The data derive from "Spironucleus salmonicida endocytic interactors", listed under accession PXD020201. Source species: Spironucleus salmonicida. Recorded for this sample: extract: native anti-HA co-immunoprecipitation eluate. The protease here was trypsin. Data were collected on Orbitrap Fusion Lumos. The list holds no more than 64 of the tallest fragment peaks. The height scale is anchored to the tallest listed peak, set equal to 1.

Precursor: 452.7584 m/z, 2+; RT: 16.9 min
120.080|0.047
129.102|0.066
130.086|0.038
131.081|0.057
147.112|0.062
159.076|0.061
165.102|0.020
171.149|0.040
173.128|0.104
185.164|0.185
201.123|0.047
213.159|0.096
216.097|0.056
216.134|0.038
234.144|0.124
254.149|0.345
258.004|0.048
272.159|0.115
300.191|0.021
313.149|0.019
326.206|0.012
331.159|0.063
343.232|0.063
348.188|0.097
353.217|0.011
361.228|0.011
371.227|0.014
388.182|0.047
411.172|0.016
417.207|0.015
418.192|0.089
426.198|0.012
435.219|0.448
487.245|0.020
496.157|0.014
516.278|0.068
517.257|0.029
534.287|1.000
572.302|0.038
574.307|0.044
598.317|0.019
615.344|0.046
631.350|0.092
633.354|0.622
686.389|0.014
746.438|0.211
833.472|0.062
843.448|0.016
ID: ASLVVSNSK (0.99)
Modifications: none | Formula: C38H69N11O14 | Monoisotopic mass: 903.5025 Da | Backbone bonds with an ion: 8 of 8 | Source protein: Dynein heavy chain (SS50377_15593, V6LJN2) | Position in protein: 3727-3735 | Protein's organism: Spironucleus salmonicida | Precursor neutral mass: 903.502 Da | Stretches of unproven order: none
Peak annotations: 129.102 is y1-H2O | 130.086 is y1-NH3 | 131.081 is a2 | 147.112 is y1 | 159.076 is b2 | 173.128 is int SL-CO | 185.164 is int LV-CO | 201.123 is int SL | 213.159 is int LV | 216.134 is y2-H2O | 234.144 is y2 | 254.149 is b3-H2O | 272.159 is b3 | 300.191 is int SLV | 331.159 is y3-NH3 | 343.232 is a4 | 348.188 is y3 | 353.217 is b4-H2O | 371.227 is b4 | 388.182 is int VSNS | 417.207 is y4-H2O | 418.192 is y4-NH3 | 435.219 is y4 | 516.278 is y5-H2O | 517.257 is y5-NH3 | 534.287 is y5 | 615.344 is y6-H2O | 633.354 is y6 | 746.438 is y7 | 833.472 is y8